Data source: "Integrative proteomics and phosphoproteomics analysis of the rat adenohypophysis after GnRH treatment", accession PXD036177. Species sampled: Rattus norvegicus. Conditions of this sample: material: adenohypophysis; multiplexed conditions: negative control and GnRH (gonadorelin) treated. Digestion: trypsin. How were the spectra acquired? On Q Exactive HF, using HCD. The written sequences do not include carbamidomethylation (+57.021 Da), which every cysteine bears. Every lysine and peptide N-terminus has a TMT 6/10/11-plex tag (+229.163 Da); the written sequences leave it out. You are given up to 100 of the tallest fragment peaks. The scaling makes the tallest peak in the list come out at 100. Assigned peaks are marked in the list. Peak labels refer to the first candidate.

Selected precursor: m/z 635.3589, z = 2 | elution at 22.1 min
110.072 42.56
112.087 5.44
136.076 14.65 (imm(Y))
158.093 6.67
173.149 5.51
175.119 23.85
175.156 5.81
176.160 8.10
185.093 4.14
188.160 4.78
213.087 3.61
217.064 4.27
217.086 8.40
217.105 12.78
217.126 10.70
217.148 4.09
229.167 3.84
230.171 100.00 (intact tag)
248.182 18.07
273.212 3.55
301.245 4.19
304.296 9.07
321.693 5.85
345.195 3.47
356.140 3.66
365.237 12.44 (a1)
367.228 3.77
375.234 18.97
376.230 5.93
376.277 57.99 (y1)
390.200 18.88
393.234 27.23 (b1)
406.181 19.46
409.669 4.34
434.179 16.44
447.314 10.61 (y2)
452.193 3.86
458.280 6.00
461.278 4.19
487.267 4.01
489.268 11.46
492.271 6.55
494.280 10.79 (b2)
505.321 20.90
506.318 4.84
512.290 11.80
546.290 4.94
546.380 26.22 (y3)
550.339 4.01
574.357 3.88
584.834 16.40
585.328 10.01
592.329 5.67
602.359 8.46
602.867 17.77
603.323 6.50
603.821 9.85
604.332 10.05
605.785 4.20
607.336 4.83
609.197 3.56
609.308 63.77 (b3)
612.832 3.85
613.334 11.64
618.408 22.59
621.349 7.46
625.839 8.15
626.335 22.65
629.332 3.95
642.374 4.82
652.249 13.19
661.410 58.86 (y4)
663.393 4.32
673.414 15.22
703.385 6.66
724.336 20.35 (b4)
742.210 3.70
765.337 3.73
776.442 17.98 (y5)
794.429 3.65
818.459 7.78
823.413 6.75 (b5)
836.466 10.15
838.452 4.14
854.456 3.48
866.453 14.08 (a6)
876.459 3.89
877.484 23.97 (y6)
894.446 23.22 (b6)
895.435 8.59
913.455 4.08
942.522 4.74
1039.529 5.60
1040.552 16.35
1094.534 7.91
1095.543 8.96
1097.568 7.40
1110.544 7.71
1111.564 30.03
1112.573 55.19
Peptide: YTN(deam)DVAK
Chance of being right: 99%
Elemental formula: C51[13C]8H94N10[15N]2O18
Explained intensity: 38%
Organism: Rattus norvegicus
Precursor neutral mass: 1268.703 Da
Stretches of unproven order: none